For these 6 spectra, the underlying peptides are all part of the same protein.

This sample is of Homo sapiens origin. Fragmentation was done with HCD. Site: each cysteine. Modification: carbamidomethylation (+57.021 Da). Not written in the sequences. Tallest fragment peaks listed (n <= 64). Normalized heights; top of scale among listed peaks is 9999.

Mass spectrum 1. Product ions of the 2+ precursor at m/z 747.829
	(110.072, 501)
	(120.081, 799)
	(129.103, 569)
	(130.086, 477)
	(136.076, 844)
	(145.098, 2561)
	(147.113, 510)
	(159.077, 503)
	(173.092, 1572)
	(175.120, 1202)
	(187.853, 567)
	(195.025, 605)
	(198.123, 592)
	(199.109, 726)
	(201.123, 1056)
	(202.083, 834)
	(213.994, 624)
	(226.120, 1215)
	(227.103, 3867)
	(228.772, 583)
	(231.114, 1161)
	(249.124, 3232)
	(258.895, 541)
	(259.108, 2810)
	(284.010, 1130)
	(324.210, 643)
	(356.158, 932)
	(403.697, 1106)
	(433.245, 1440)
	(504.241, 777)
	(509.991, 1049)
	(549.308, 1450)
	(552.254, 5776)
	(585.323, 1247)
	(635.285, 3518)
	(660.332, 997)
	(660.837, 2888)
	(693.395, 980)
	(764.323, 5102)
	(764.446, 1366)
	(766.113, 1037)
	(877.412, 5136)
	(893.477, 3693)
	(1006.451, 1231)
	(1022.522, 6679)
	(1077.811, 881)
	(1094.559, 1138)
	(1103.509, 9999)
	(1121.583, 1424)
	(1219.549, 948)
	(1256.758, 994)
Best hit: EFDPEIEMEAER
Probability correct: 0.99
Marked peaks:
y1 +R: 175.120
y4 +EAE: 504.241
y5 +M: 635.285
y6 +E: 764.323
y7 +I: 877.412
y8 +E: 1006.451
y9 +P: 1103.509
y9++: 552.254
b2-H2O: 259.108
a2: 249.124
int. PE-CO: 199.109
int. PE: 227.103
F immonium: 120.081

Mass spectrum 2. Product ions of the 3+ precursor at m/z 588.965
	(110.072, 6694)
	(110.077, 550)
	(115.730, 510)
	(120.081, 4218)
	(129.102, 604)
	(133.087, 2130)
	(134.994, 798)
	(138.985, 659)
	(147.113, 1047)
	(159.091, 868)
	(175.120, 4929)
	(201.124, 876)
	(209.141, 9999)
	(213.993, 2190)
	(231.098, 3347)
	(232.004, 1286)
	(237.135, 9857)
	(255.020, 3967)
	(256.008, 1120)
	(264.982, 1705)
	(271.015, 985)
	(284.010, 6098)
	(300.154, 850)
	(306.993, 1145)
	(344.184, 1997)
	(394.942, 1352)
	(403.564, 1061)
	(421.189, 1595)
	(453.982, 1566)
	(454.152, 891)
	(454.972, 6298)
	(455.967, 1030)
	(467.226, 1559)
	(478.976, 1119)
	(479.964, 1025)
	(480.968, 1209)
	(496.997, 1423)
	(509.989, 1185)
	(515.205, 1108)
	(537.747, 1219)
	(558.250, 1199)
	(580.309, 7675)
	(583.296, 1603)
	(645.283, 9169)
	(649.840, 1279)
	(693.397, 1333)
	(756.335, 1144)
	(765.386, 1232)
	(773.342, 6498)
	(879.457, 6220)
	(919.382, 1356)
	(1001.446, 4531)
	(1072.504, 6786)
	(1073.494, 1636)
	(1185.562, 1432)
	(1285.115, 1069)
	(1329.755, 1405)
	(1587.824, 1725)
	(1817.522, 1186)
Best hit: HVTEILADIQSHMDR
Probability correct: 0.99
Marked peaks:
y1 +R: 175.120
y3 +MD: 421.189
y4 +H: 558.250
y5 +S: 645.283
y6 +Q: 773.342
y8 +DI: 1001.446
y9 +A: 1072.504
y10 +L: 1185.562
y11++ +I: 649.840
b2 +HV: 237.135
b4 +TE: 467.226
b5 +I: 580.309
b6 +L: 693.397
b8 +AD: 879.457
a2: 209.141
prec-NH3+++: 583.296
int. VT: 201.124
int. TE: 231.098
int. TEI: 344.184
H immonium: 110.072

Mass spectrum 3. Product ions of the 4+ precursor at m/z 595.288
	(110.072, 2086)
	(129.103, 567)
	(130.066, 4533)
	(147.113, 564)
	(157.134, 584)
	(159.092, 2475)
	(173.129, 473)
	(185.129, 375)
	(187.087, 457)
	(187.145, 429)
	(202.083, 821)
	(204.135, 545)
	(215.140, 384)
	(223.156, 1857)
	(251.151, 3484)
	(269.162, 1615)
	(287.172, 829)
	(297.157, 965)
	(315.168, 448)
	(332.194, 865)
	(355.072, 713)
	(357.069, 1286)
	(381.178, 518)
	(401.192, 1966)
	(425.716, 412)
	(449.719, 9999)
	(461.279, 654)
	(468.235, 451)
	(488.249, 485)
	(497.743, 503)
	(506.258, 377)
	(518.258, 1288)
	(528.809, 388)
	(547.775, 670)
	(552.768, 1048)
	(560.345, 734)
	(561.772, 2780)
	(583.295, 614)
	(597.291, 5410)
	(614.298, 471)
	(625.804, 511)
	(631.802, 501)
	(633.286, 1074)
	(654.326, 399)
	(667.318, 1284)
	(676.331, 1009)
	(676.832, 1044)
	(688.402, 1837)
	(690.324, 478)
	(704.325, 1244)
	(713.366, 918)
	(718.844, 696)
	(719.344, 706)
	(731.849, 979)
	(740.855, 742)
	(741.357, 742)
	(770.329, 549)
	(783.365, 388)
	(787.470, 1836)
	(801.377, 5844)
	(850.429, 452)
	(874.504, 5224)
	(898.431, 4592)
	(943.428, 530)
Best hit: HLAEYVHGSQAWTPPADGEGAGK
Probability correct: 0.99
Marked peaks:
y1 +K: 147.113
y2 +G: 204.135
y4 +GA: 332.194
y6 +GE: 518.258
y7 +D: 633.286
y8 +A: 704.325
y9 +P: 801.377
y9++: 401.192
y10 +P: 898.431
y10++: 449.719
b2 +HL: 251.151
b5 +AEY: 614.298
b6 +V: 713.366
b7 +H: 850.429
b7++: 425.716
b9++ +GS: 497.743
b10++ +Q: 561.772
b11++ +A: 597.291
b12++ +W: 690.324
b13++ +T: 740.855
y1-H2O: 129.103
y4-NH3: 315.168
y9-H2O: 783.365
b10-H2O++: 552.768
b13-H2O++: 731.849
a2: 223.156
int. LA-CO: 157.134
int. LA: 185.129
int. PPAD: 381.178
H immonium: 110.072
W immonium: 159.092
b13++ iso1: 741.357

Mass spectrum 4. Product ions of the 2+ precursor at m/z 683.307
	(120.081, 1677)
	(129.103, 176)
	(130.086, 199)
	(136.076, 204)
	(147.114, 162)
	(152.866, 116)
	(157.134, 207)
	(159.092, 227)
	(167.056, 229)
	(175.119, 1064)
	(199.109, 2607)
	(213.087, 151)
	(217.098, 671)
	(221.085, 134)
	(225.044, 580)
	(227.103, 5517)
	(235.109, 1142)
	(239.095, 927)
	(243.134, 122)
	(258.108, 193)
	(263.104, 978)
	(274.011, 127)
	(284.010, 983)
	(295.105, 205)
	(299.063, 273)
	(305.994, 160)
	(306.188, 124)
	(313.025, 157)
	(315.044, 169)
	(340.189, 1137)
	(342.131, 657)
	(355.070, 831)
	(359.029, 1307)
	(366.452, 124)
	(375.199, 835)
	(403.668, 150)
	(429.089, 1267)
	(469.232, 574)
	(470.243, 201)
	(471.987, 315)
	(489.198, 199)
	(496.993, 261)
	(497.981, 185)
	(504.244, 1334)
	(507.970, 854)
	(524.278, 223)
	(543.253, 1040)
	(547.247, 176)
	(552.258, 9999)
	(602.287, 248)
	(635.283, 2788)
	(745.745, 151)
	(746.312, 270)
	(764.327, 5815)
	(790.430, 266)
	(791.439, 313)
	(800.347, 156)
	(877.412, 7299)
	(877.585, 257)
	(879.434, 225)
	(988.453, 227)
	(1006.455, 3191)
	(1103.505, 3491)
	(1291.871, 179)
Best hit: FDPEIEMEAER
Probability correct: 0.99
Marked peaks:
y1 +R: 175.119
y3 +AE: 375.199
y4 +E: 504.244
y5 +M: 635.283
y6 +E: 764.327
y7 +I: 877.412
y8 +E: 1006.455
y9 +P: 1103.505
y9++: 552.258
b2 +FD: 263.104
b4 +PE: 489.198
b5 +I: 602.287
y6-H2O: 746.312
y8-H2O: 988.453
y9-H2O++: 543.253
a2: 235.109
int. PE-CO: 199.109
int. DP: 213.087
int. PE: 227.103
int. EI: 243.134
int. PEI: 340.189
int. DPE: 342.131
int. PEIE: 469.232
F immonium: 120.081

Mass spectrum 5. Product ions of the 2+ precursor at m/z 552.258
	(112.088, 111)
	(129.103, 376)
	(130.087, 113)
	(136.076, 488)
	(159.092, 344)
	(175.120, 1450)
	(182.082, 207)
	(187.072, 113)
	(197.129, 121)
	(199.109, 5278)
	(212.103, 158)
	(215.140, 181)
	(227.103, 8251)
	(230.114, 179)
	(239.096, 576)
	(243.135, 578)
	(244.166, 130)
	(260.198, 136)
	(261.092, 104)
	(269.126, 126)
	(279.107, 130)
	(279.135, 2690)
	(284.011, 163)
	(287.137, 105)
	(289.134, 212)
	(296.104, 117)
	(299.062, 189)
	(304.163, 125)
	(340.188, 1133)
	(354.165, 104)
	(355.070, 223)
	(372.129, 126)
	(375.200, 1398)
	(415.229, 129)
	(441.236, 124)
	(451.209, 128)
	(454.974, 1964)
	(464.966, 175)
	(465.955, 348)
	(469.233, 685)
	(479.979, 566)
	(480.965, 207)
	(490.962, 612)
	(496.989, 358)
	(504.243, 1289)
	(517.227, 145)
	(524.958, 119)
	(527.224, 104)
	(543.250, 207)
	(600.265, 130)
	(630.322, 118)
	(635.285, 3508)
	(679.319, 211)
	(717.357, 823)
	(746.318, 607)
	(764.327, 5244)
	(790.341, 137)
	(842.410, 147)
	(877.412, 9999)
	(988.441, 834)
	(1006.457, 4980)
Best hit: PEIEMEAER
Probability correct: 0.99
Marked peaks:
y1 +R: 175.120
y2 +E: 304.163
y3 +A: 375.200
y4 +E: 504.243
y5 +M: 635.285
y6 +E: 764.327
y7 +I: 877.412
y8 +E: 1006.457
b2 +PE: 227.103
b3 +I: 340.188
b4 +E: 469.233
y2-NH3: 287.137
y6-H2O: 746.318
y8-H2O: 988.441
a2: 199.109
a4: 441.236
prec-H2O++: 543.250
int. EI-CO: 215.140
int. EI: 243.135
int. EM: 261.092
R-NH3 immonium: 112.088

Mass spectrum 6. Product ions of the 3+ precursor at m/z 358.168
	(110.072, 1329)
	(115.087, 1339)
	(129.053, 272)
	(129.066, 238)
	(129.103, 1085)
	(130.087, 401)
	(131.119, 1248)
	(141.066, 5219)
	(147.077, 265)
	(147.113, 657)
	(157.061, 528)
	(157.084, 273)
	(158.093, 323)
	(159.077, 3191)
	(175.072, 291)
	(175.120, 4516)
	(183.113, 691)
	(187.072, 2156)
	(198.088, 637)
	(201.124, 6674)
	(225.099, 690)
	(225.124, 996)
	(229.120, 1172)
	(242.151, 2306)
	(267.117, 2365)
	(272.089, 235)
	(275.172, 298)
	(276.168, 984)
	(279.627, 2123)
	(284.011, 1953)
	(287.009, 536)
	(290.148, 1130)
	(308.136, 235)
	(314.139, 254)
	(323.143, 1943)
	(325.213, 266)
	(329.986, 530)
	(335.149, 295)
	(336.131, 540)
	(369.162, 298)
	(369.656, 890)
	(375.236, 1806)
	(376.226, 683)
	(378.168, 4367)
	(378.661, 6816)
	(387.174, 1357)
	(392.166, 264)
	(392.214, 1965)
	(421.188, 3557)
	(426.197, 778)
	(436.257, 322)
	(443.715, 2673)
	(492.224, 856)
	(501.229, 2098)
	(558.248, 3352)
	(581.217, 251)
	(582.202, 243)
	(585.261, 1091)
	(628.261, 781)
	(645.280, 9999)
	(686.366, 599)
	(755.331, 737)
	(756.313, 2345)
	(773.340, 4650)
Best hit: ADIQSHMDR
Probability correct: 0.99
Marked peaks:
y1 +R: 175.120
y2 +D: 290.148
y3 +M: 421.188
y4 +H: 558.248
y4++: 279.627
y5 +S: 645.280
y5++: 323.143
y6 +Q: 773.340
y6++: 387.174
y7++ +I: 443.715
y8++ +D: 501.229
b2 +AD: 187.072
y1-NH3: 158.093
y5-H2O++: 314.139
y6-H2O: 755.331
y6-NH3: 756.313
y6-H2O++: 378.168
y6-NH3++: 378.661
y8-H2O++: 492.224
a2: 159.077
int. DI-CO: 201.124
int. SH: 225.099
int. DI: 229.120
int. IQ: 242.151
H immonium: 110.072

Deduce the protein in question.
Tripartite motif-containing protein 44 (TRIM44, Q96DX7).

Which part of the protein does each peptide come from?
HLAEYVHGSQAWTPPADGEGAGK (56-78), EFDPEIEMEAER (162-173), FDPEIEMEAER (163-173), PEIEMEAER (165-173), HVTEILADIQSHMDR (291-305), ADIQSHMDR (297-305).

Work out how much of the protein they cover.
They cover 50 of 344 residues (15%).